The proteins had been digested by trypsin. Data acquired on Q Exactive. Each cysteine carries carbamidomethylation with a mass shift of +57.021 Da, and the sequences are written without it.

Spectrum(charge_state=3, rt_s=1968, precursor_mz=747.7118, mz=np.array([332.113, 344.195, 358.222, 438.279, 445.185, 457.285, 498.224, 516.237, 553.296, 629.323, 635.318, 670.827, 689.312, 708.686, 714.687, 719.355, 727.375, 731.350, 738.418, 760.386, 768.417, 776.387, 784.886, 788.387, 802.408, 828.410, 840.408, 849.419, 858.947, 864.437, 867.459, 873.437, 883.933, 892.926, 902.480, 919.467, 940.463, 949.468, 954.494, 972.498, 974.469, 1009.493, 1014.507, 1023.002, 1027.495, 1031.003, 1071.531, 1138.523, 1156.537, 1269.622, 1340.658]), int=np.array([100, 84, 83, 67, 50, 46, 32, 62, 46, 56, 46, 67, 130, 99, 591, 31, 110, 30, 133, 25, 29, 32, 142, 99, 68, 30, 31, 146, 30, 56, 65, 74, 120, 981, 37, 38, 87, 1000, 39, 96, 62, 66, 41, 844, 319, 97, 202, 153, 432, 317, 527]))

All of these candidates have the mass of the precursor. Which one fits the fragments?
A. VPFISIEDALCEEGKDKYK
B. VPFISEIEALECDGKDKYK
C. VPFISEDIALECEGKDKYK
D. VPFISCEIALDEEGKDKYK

Final answer: C, VPFISEDIALECEGKDKYK. Totals of matched b and y ions: 17 for A, 11 for B, 21 for C and 11 for D.

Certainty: 99%
Peaks accounted for:
internal SED 332.11
b3 344.20
y3 438.28
b4 457.29
y4 553.30
y10++ 635.32
y11++ 670.83
y18+++ 714.69
y12++ 727.38
y6 738.42
a7 760.39
y13++ 784.89
b7 788.39
y14-H2O++ 840.41
y14++ 849.42
y7 867.46
y15-H2O++ 883.93
y15++ 892.93
y16-H2O++ 940.46
y16++ 949.47
b9-H2O 954.49
b9 972.50
y8-H2O 1009.49
y17++ 1023.00
y8 1027.50
y18++ 1071.53
y9-H2O 1138.52
y9 1156.54
y10 1269.62
y11 1340.66